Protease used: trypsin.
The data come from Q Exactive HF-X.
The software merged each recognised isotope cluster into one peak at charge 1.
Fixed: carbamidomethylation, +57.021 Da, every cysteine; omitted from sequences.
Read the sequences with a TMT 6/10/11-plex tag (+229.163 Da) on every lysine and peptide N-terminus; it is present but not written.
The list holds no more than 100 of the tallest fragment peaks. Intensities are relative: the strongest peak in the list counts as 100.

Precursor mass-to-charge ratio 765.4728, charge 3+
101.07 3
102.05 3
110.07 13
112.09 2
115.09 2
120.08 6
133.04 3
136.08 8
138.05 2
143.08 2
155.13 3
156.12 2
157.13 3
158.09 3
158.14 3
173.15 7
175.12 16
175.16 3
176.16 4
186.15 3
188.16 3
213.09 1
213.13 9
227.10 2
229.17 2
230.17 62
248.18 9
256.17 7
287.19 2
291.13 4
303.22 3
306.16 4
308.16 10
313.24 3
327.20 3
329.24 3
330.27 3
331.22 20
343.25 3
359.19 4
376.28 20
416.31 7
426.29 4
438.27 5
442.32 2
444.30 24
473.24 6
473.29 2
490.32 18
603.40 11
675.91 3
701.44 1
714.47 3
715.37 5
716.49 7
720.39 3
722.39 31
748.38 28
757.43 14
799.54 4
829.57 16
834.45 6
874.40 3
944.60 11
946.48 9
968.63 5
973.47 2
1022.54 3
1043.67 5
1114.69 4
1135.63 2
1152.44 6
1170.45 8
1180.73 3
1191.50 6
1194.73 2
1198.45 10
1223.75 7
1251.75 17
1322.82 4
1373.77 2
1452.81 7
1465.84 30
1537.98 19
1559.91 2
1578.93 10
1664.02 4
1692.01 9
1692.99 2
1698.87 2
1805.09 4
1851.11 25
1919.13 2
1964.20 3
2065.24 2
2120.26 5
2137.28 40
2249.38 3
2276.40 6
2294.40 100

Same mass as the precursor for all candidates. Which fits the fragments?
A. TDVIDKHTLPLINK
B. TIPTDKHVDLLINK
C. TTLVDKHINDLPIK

The answer is TIPTDKHVDLLINK, option B.

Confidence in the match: very high
Peak assignments: immonium H = 110.07; intact tag = 230.17; a1 = 303.22; b1 = 331.22; y1 = 376.28; a2 = 416.31; b2-18 = 426.29; b2 = 444.30; y2-17 = 473.29; y2 = 490.32; y3 = 603.40; b8^2+ = 675.91; y4 = 716.49; b5 = 757.43; y5 = 829.57; y6 = 944.60; y7 = 1043.67; b6 = 1114.69; y8 = 1180.73; a7 = 1223.75; b7 = 1251.75; b9 = 1465.84; y9 = 1537.98; b10 = 1578.93; a11 = 1664.02; b11 = 1692.01; b12 = 1805.09; y12 = 1851.11; b13 = 1919.13; y13 = 1964.20; p = 2294.40